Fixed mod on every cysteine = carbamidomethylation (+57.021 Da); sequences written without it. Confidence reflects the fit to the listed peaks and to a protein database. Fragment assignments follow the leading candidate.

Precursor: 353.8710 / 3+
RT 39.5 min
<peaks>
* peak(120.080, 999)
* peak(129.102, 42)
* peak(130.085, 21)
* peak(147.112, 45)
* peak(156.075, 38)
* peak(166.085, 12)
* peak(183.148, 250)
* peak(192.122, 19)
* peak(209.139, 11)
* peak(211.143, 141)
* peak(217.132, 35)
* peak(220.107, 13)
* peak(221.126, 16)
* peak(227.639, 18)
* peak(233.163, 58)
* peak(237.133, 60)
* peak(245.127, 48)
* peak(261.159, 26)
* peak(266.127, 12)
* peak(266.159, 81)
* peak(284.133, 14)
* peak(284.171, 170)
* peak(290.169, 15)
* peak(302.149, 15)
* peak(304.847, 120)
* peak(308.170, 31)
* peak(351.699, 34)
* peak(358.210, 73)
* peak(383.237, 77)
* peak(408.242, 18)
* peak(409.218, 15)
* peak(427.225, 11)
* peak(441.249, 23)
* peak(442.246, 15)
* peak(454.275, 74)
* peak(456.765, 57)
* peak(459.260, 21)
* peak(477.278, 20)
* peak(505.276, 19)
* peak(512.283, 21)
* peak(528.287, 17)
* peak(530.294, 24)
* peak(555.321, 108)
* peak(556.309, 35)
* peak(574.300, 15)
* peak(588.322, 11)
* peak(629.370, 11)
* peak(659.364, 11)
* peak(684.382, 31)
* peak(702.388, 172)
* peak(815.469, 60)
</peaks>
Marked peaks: 120.080 F immonium, 129.102 y1-H2O, 130.085 y1-NH3, 147.112 y1, 183.148 PL-CO internal, 192.122 y3++, 209.139 VH-CO internal, 211.143 PL internal, 217.132 a2, 227.639 y4++, 233.163 LF-CO internal, 237.133 VH internal, 245.127 b2, 261.159 LF internal, 266.159 y2-H2O, 284.171 y2, 304.847 y8+++, 308.170 AVH internal, 351.699 y6++, 358.210 b3, 383.237 y3, 408.242 y7++, 409.218 TAVH internal, 454.275 y4, 456.765 y8++, 459.260 PLFT internal, 505.276 b4, 530.294 PLFTA internal, 555.321 y5, 684.382 y6-H2O, 702.388 y6, 815.469 y7
Ranked matches:
1) FPLFTAVHK - very strong
Modifications: none
Chemical formula: C53H78N12O11
Calculated mass: 1058.5913 Da
Share of listed intensity explained: 90%
Backbone bonds with an ion: 8 of 8
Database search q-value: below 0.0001
Precursor neutral mass: 1058.591 Da
Order not fixed by the main ion series: none

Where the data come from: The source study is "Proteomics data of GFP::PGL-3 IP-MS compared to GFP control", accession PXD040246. The sample originates from Caenorhabditis elegans. Experimental condition: material: embryos; treatment: heat stress (26 °C); extract: GFP-Trap immunoprecipitation. The peptides result from digestion with trypsin. The spectra come from Orbitrap Exploris 480, and fragmentation was by HCD.